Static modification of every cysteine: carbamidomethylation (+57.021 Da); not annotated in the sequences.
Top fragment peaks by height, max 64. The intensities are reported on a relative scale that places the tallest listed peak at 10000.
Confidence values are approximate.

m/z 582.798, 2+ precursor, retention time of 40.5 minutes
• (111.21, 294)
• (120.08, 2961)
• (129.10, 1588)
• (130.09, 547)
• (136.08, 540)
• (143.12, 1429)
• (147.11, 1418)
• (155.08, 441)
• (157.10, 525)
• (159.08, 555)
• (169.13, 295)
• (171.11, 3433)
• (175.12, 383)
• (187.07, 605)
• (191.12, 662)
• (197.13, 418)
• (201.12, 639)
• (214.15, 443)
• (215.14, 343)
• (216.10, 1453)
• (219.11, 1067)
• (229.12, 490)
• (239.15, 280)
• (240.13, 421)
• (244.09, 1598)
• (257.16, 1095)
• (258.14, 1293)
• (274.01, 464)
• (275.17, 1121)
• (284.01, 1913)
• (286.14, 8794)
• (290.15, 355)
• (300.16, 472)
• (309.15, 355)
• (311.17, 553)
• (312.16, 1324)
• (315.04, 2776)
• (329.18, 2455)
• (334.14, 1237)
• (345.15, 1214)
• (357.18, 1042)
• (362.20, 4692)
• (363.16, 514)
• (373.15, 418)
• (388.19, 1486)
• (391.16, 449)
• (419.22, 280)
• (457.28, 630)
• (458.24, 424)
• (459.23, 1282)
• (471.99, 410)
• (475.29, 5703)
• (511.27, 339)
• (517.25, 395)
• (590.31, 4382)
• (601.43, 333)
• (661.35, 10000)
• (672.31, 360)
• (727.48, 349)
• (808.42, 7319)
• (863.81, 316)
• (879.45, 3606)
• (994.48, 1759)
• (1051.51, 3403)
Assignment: LGDAFADLSQK, probability 99%
Formula: C51H81N13O18 | Calculated mass: 1163.5823 Da | Backbone bonds with an ion: 10 of 10 | From protein: Arfaptin-2 (ARFIP2, P53365) | Species: Homo sapiens | Observed mass: 1163.581 Da | Order not fixed by the main ion series: none
Fragment matches: 661.35 is y(6); 286.14 is b(3); 808.42 is y(7); 475.29 is y(4); 362.20 is y(3); 590.31 is y(5); 879.45 is y(8); 171.11 is b(2); 1051.51 is y(10); 120.08 is immonium F; 329.18 is a(4); 994.48 is y(9); 244.09 is int. GDA; 129.10 is y(1)-H2O; 216.10 is int. SQ; 143.12 is a(2); 147.11 is y(1); 258.14 is a(3); 334.14 is int. DAF; 275.17 is y(2); 257.16 is y(2)-H2O; 219.11 is int. AF; 357.18 is b(4); 191.12 is int. AF-CO; 201.12 is int. LS; 457.28 is y(4)-H2O; 187.07 is int. DA; 159.08 is int. DA-CO; 130.09 is y(1)-NH3; 229.12 is int. DL; 300.16 is int. ADL; 391.16 is int. GDAF; 517.25 is y(10)-H2O 2+; 290.15 is int. AFA

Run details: In terms of species, the sample is from Homo sapiens. Which fragmentation method? HCD.